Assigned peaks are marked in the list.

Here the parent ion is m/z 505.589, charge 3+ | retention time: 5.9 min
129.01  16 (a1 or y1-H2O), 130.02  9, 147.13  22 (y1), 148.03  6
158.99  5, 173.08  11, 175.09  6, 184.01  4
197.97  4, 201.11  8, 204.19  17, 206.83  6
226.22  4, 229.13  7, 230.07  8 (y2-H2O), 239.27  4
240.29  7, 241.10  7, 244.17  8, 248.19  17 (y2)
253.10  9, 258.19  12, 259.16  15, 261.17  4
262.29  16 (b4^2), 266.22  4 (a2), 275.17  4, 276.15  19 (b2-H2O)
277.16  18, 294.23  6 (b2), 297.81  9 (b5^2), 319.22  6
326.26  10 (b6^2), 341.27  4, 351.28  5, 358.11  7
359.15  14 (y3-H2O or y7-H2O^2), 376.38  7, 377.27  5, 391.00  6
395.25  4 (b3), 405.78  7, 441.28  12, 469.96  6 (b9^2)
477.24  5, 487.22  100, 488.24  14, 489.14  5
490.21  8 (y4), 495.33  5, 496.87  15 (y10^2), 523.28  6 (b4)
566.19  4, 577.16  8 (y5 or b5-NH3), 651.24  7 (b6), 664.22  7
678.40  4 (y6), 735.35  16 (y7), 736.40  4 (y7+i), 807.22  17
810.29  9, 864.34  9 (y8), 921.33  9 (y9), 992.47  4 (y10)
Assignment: RHTQAGEGTSLETK
Chance of being right: 99%
PTMs: none
Elemental formula: C61H103N21O24
Backbone bonds with an ion: 11 of 13
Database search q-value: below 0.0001
From protein: Treslin (TICRR, Q7Z2Z1)
Position in protein: 1178-1191
Observed mass: 1513.745 Da

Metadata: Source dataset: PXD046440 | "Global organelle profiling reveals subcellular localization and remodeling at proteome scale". The study's record names Homo sapiens and Human coronavirus OC43. Experimental condition: strain: HEK293; material: cells. The proteins had been digested by trypsin. Tandem mass spectra were obtained on Orbitrap Fusion Lumos by means of HCD fragmentation. Expect fragment mass errors of up to 0.5 m/z.